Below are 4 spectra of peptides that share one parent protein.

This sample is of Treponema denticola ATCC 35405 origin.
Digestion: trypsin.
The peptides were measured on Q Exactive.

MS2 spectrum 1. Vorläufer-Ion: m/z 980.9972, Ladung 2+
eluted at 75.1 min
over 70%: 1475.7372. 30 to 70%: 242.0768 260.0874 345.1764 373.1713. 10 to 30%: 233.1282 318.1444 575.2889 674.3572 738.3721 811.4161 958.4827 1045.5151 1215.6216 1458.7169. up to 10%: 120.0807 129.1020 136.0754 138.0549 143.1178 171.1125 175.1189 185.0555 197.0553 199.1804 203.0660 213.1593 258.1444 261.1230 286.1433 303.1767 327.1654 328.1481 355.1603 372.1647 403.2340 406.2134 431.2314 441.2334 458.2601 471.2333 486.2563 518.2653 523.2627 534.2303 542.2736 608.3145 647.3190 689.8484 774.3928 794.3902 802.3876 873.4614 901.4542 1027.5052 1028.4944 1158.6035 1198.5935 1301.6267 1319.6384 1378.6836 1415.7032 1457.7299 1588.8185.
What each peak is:
175.1189  y_1
303.1767  y_2
431.2314  y_3
518.2653  y_4
575.2889  y_5
674.3572  y_6
811.4161  y_7
958.4827  y_8
1045.5151  y_9
523.2627  y_9^2
1158.6035  y_10
1215.6216  y_11
608.3145  y_11^2
1378.6836  y_12
689.8484  y_12^2
1475.7372  y_13
738.3721  y_13^2
1588.8185  y_14
203.0660  b_2
260.0874  b_3
373.1713  b_4
486.2563  b_5
794.3902  y_7-17
1027.5052  y_9-18
1028.4944  y_9-17
1198.5935  y_11-17
1457.7299  y_13-18
1458.7169  y_13-17
185.0555  b_2-18
242.0768  b_3-18
355.1603  b_4-18
345.1764  a_4
458.2601  a_5
143.1178  internal-GL-28
171.1125  internal-GL
233.1282  internal-PY-28
258.1444  internal-SGL
261.1230  internal-PY
318.1444  internal-PYG
372.1647  internal-SFH
471.2333  internal-SFHV
120.0807  immonium F
136.0754  immonium Y
Peptide matches:
  DSGLIPYGISFHVGSQQR | secure, 99%

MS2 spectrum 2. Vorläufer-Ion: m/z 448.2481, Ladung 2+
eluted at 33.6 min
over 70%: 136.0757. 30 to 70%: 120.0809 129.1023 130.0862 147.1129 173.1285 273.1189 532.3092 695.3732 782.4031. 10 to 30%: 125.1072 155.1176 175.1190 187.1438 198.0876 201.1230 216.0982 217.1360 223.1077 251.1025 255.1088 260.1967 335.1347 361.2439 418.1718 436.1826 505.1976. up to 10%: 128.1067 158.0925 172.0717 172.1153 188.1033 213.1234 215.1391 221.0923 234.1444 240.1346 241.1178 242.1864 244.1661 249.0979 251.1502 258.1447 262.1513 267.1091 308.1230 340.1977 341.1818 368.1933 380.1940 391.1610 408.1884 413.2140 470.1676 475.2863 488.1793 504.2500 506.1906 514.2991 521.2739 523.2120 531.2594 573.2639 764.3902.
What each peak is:
147.1129  y_1
260.1967  y_2
361.2439  y_3
475.2863  y_4
532.3092  y_5
695.3732  y_6
782.4031  y_7
201.1230  b_2
129.1023  y_1-18
130.0862  y_1-17
242.1864  y_2-18
514.2991  y_5-18
258.1447  y_5-17^2
764.3902  y_7-18
173.1285  a_2
172.0717  internal-GN
187.1438  internal-TI-28
188.1033  internal-NT-28
198.0876  internal-NT-18
215.1391  internal-TI
216.0982  internal-NT
221.0923  internal-YG
223.1077  internal-SY-28
251.1025  internal-SY
255.1088  internal-GNT-18
273.1189  internal-GNT
308.1230  internal-SYG
335.1347  internal-YGN
436.1826  internal-YGNT
136.0757  immonium Y
Peptide matches:
  LSYGNTIK | secure, 99%

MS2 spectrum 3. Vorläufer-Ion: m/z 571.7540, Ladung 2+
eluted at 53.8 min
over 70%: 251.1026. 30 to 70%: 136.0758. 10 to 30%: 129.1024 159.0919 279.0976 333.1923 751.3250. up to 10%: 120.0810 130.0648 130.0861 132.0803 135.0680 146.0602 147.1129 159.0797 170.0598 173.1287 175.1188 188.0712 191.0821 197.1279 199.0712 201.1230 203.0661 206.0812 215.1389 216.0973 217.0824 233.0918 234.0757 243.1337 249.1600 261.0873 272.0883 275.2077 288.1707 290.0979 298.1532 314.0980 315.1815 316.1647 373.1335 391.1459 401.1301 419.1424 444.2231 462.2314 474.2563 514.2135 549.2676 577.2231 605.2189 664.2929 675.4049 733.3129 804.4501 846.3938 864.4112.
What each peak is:
147.1129  y_1
333.1923  y_2
462.2314  y_3
549.2676  y_4
664.2929  y_5
751.3250  y_6
864.4112  y_7
279.0976  b_2
129.1024  y_1-18
130.0861  y_1-17
315.1815  y_2-18
316.1647  y_2-17
444.2231  y_3-18
733.3129  y_6-18
846.3938  y_7-18
261.0873  b_2-18
251.1026  a_2
173.1287  internal-IS-28
199.0712  internal-SE-18
201.1230  internal-IS
203.0661  internal-SD
217.0824  internal-SE
272.0883  internal-SDS-18
290.0979  internal-SDS
419.1424  internal-SDSE
136.0758  immonium Y
159.0919  immonium W
Peptide matches:
  DYISDSEWK | secure, 99%

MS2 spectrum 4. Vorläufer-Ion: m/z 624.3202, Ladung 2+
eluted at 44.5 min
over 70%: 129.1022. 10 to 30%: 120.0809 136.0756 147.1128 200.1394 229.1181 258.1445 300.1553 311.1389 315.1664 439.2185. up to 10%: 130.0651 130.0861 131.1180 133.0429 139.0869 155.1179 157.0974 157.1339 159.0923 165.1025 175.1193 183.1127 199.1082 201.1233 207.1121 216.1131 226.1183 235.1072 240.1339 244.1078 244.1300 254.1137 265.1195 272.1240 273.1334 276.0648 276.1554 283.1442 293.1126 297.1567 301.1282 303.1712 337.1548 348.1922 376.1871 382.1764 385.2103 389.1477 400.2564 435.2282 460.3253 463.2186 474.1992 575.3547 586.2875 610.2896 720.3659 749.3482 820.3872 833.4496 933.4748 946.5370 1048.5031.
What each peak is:
147.1128  y_1
276.1554  y_2
439.2185  y_3
586.2875  y_4
749.3482  y_5
820.3872  y_6
933.4748  y_7
1048.5031  y_8
200.1394  b_2
315.1664  b_3
129.1022  y_1-18
130.0861  y_1-17
258.1445  y_2-18
183.1127  b_2-17
297.1567  b_3-18
300.1553  internal-DIA
348.1922  internal-IAY
382.1764  internal-AYF
463.2186  internal-DIAY
474.1992  internal-YFY
120.0809  immonium F
136.0756  immonium Y
Peptide matches:
  AKDIAYFYEK | secure, 99%

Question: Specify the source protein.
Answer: ornithine decarboxylase (TDE_1109, Q73NP3).

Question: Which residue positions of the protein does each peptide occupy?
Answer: DYISDSEWK (5-13), LSYGNTIK (94-101), AKDIAYFYEK (103-112), DSGLIPYGISFHVGSQQR (173-190).

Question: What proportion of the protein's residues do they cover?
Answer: They cover 45 of 389 residues (12%).